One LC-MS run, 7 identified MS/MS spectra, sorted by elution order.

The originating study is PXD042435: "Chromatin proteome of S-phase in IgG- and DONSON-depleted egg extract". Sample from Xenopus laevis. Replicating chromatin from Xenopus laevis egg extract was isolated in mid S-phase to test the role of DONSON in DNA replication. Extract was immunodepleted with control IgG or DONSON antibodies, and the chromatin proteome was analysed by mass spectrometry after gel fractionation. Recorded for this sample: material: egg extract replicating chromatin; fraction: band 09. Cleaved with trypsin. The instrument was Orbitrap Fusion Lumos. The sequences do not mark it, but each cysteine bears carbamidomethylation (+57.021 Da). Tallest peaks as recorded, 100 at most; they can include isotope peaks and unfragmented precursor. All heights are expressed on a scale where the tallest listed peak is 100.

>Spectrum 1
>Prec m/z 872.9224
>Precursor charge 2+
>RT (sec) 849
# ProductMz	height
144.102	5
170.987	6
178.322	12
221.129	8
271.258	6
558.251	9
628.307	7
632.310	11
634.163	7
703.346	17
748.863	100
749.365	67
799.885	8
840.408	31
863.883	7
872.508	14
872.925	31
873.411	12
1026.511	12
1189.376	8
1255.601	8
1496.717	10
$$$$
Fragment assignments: y8 (632.310) | y9 +A (703.346) | y10 +H (840.408) | y12 +SV (1026.511) | y15 +SAA (1255.601) | y15++ (628.307) | y18 +PGS (1496.717) | y18++ (748.863) | a2 (221.129) | parent++ (872.925) | y18++ iso1 (749.365)
Call: FTPGSSAASVHAGAGGSGAR
Probability correct: 0.90
Molecular formula: C72H113N25O26 | Intensity explained: 76%

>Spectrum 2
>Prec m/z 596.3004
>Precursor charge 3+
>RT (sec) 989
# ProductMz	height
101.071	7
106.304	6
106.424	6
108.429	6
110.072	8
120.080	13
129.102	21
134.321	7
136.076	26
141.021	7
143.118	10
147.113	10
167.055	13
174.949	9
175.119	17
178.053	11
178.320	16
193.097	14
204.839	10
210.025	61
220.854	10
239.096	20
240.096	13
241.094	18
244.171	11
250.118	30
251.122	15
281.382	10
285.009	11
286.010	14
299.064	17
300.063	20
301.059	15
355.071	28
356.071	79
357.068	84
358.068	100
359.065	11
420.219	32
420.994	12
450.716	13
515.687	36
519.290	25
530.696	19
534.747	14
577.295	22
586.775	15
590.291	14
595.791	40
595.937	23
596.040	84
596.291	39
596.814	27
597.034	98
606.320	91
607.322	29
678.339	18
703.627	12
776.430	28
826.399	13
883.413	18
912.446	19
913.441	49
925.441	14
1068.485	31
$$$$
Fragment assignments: y1 +R (175.119) | y4 +SSA (420.219) | y5 +V (519.290) | y6 +S (606.320) | y8 +GI (776.430) | b10 (883.413) | b12 +QG (1068.485) | b12++ (534.747) | parent-H2O+++ (590.291) | imm(Q) (101.071) | imm(H) (110.072) | imm(Y) (136.076) | y6 iso1 (607.322)
Call: APSVHGGYGGQGISVSSAR
Probability correct: 0.90
Molecular formula: C75H119N25O26 | Intensity explained: 21%

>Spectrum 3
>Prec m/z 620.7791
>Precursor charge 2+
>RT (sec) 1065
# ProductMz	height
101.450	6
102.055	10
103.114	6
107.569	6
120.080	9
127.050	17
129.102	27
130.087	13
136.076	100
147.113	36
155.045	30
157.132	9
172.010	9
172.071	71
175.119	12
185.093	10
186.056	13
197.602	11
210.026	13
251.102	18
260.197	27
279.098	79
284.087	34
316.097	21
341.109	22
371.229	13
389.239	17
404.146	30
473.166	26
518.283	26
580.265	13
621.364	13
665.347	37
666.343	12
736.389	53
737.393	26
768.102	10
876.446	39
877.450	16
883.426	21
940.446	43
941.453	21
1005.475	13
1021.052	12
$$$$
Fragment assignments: y1 +K (147.113) | y2 +L (260.197) | y3 +E (389.239) | y4 +E (518.283) | y5 +F (665.347) | y6 +A (736.389) | y7 +M[Oxidation] (883.426) | y8 +G (940.446) | b2 +GN (172.071) | y1-H2O (129.102) | y1-NH3 (130.087) | y3-H2O (371.229) | y8-CH4SO (876.446) | b2-NH3 (155.045) | b3-NH3 (284.087) | b4-NH3 (341.109) | imm(E) (102.055) | imm(F) (120.080) | y6 iso1 (737.393) | y8-CH4SO iso1 (877.450) | y8 iso1 (941.453)
Call: GNEGM[Oxidation]AFEELK
Probability correct: 0.99
Molecular formula: C52H81N13O20S | Intensity explained: 56%

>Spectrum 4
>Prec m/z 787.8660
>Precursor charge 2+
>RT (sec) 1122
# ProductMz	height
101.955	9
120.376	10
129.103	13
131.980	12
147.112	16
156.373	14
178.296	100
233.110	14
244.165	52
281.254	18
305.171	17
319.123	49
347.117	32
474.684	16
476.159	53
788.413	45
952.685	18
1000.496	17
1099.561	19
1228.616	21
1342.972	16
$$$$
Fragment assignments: y1 +K (147.112) | y2 +P (244.165) | y9 (1000.496) | y10 +V (1099.561) | y11 +E (1228.616) | b2 +CW (347.117) | b3 +E (476.159) | y1-H2O (129.103) | a2 (319.123)
Call: CWEVQDNGQTIPK
Probability correct: 0.90
Molecular formula: C67H103N19O23S | Intensity explained: 48%

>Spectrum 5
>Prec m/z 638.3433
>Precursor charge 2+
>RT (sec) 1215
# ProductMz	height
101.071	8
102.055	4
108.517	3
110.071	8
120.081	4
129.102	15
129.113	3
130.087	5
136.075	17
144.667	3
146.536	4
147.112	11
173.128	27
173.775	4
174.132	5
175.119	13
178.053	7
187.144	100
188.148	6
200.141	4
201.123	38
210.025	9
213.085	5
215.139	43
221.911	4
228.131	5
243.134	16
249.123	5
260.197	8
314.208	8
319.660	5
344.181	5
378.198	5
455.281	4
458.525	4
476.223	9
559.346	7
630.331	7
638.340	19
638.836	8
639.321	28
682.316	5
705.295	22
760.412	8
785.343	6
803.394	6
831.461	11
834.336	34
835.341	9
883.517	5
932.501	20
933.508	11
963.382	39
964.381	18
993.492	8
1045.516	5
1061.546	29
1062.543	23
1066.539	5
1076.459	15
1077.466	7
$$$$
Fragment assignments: y1 +K (147.112) | y2 +L (260.197) | y5 +GLE (559.346) | y7 +NS (760.412) | y8 +A (831.461) | y9 +T (932.501) | y10 +E (1061.546) | b2 +TL (215.139) | b3 +E (344.181) | y1-H2O (129.102) | y1-NH3 (130.087) | a2 (187.144) | parent++ (638.340) | imm(E) (102.055) | a2 iso1 (188.148) | parent++ iso1 (638.836) | y9 iso1 (933.508) | y10 iso1 (1062.543)
Call: TLETANSGLELK
Probability correct: 0.99
Molecular formula: C54H94N14O21 | Intensity explained: 43%

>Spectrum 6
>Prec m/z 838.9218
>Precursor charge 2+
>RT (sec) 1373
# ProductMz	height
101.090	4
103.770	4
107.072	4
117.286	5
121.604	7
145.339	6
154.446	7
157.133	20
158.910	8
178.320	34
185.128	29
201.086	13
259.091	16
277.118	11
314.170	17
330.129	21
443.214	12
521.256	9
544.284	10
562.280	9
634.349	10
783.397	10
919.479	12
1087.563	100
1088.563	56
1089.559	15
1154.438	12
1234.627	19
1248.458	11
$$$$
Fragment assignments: y5 (521.256) | y9 (919.479) | y11 +PA (1087.563) | y11++ (544.284) | y12 +F (1234.627) | b2 +LA (185.128) | b3 +E (314.170) | b4 +E (443.214) | a2 (157.133) | internal AE (201.086) | internal EE (259.091) | internal EF (277.118) | internal AEE (330.129) | y11 iso1 (1088.563) | y11 iso2 (1089.559)
Call: LAEEFPAGEVLTDSAK
Probability correct: 0.90
Molecular formula: C74H117N17O27 | Intensity explained: 73%

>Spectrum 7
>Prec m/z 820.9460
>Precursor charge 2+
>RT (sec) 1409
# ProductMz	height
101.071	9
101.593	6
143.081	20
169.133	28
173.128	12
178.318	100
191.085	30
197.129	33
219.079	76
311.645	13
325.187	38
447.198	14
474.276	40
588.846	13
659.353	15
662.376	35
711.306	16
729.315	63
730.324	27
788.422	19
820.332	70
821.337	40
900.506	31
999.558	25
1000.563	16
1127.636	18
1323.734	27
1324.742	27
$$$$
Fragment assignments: y4 (474.276) | y6 +NA (659.353) | y8 +QI (900.506) | y9 +V (999.558) | y10 +Q (1127.636) | y12 +PV (1323.734) | y12++ (662.376) | b2 +SM (219.079) | a2 (191.085) | internal VP-CO (169.133) | internal VP (197.129) | internal PVQ (325.187) | imm(Q) (101.071) | y9 iso1 (1000.563) | y12 iso1 (1324.742)
Call: SMVPVQVQINAPVMK
Probability correct: 0.99
Molecular formula: C72H125N19O20S2 | Intensity explained: 52%